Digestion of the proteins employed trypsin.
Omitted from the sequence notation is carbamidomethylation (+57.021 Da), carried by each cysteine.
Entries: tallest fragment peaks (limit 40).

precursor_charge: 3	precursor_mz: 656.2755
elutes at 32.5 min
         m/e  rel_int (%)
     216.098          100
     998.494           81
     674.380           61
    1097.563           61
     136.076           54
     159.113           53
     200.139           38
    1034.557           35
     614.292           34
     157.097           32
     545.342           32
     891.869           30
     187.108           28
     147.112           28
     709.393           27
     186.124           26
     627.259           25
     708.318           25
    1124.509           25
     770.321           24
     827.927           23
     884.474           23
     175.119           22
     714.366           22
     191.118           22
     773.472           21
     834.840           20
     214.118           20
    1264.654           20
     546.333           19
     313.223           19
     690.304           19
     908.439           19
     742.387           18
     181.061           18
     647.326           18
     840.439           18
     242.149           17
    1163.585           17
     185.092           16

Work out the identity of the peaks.
136.076 = imm. Y | 157.097 = a2+ | 175.119 = y1+ | 185.092 = b2+ | 614.292 = y4+ | 627.259 = y14+++ | 690.304 = y10++ | 742.387 = y5+ | 770.321 = y11++ | 834.840 = y12++ | 891.869 = y13++

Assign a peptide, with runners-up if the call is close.
SPNECTDEEYKEFYR
Match confidence: 99%